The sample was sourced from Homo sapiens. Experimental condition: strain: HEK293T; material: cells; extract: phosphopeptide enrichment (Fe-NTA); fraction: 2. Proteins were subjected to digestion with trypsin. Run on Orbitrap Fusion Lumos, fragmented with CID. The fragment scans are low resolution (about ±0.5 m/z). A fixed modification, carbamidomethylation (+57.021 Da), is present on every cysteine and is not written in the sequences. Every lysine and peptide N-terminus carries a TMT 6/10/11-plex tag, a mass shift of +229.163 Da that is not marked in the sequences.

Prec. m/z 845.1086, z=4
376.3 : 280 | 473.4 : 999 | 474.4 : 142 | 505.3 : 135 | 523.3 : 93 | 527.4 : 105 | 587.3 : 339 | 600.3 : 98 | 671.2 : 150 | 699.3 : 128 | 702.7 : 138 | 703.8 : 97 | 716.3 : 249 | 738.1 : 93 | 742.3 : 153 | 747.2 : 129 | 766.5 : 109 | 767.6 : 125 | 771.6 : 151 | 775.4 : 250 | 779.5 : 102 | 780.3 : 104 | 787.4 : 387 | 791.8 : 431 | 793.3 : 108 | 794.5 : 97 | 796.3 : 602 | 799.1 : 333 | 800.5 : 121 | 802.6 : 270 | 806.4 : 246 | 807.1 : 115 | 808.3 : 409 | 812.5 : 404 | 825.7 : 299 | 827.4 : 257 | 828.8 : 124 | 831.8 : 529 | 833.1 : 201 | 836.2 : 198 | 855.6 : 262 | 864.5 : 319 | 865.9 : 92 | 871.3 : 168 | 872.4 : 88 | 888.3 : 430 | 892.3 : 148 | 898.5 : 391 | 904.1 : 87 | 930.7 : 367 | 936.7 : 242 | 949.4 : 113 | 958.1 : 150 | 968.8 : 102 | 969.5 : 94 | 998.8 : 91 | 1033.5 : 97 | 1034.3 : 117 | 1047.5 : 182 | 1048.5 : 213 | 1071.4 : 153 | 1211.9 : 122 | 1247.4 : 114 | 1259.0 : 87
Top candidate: EAGIAAESLGEM[Oxidation]AES[Phospho]S[Phospho]GVS[Phospho]EEAAENPK
How sure: likely, 65%
Alternatives: EAGIAAES[Phospho]LGEM[Oxidation]AES[Phospho]SGVS[Phospho]EEAAENPK (unlikely, 10%); EAGIAAES[Phospho]LGEM[Oxidation]AESS[Phospho]GVS[Phospho]EEAAENPK (unlikely, 5%)
The fragments leave the site open.
Neutral mass: 3376.405 Da
Marked peaks under the best match: 473.4: y2; 787.4: y5; 587.3: y3; 376.3: y1; 716.3: y4; 871.3: b7; 1071.4: b9; 742.3: b6; 671.2: b5; 474.4: y2 isotope; 949.4: b17-H3PO4^2+; 600.3: b4; 998.8: b17^2+ or b18-H3PO4^2+; 872.4: b7 isotope